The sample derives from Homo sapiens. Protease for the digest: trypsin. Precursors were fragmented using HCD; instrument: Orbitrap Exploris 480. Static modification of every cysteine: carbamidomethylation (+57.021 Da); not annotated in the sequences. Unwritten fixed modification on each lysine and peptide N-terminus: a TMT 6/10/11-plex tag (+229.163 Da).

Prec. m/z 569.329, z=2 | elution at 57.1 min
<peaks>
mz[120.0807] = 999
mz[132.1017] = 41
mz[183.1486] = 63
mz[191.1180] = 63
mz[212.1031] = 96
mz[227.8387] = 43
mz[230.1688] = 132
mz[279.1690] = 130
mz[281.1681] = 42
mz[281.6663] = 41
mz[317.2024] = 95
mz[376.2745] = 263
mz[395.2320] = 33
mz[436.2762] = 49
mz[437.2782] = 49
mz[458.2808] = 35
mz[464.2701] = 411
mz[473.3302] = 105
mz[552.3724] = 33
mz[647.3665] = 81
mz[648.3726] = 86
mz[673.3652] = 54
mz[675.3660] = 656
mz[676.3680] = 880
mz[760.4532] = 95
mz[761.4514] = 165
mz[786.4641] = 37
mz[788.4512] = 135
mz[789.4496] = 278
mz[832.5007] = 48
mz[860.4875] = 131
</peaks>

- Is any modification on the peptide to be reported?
  Nope.

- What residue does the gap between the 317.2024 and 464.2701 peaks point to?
  The two peaks differ by 147.0677; this matches phenylalanine (F), residue mass 147.0684.

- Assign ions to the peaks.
  132.1017 is y1+ +I, 279.1690 is y2+ +F, 317.2024 is b1+ +S, 464.2701 is b2+ +F, 675.3660 is b4+ +PN, 788.4512 is b5+ +L, 436.2762 is a2+, 647.3665 is a4+, 760.4532 is a5+, 212.1031 is int. PN, 120.0807 is Imm-F, 230.1688 is intact tag

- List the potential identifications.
  SFPNLAFI
Assignment confidence: very high, 99%

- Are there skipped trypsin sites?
  Zero.

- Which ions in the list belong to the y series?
  y1 and y2.

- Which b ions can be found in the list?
  b1, b2, b4 and b5.

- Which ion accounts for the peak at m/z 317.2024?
  The ion b1+ gives the peak at m/z 317.2024; it corresponds to the first residue (S), charge 1+.